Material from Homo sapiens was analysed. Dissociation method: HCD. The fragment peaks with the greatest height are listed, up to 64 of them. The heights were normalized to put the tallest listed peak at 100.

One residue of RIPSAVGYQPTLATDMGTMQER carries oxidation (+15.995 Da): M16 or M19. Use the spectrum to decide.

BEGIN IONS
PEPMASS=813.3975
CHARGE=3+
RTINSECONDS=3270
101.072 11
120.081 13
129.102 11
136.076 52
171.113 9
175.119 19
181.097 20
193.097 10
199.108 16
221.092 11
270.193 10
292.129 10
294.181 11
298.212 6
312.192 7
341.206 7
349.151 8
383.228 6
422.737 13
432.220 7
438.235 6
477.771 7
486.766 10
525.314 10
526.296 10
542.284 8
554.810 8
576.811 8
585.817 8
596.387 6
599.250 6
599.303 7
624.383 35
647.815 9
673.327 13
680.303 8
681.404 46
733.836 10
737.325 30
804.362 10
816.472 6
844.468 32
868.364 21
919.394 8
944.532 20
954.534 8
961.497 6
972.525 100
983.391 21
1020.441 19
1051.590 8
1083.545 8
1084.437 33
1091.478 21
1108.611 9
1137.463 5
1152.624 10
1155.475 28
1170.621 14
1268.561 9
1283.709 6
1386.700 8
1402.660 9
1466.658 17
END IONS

Localization to M19 is in line with y5 at 680.303 and y6 at 737.325; localization to M16 is not. Answer: M19 (RIPSAVGYQPTLATDMGTM(+15.99)QER).

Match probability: 0.99
Labelled peaks: b9 (972.525) | imm Y (136.076) | b7 (681.404) | b6 (624.383) | y9 (1084.437) | b8 (844.468) | y6 (737.325) | y10 (1155.475) | y10-CH4SO (1091.478) | y8 (983.391) | y7 (868.364) | a9 (944.532) | int. PT-H2O (181.097) | y1 (175.119) | y9-CH4SO (1020.441) | y13 (1466.658) | int. PT (199.108) | b11 (1170.621) | b8 2+ (422.737) | y6-CH4SO (673.327) | int. GY (221.092) | int. PTL-H2O (294.181) | imm Q (101.072) | y7-CH4SO (804.362) | int. GY-CO (193.097) | b5 (525.314) | b2 (270.193) | y13 2+ (733.836) | int. YQ (292.129) | b11-H2O (1152.624) | b9 2+ (486.766) | int. AV (171.113) | y13-CH4SO (1402.660) | y11 (1268.561) | y8-CH4SO (919.394) | b11 2+ (585.817) | int. GYQ (349.151) | y5 (680.303) | b11-H2O 2+ (576.811) | b7 2+ (341.206) | y3 (432.220) | int. PTLATD (599.303) | int. PTL (312.192) | a8 (816.472) | int. PTLA (383.228) | b12 (1283.709) | a6 (596.387) | y10-H2O (1137.463)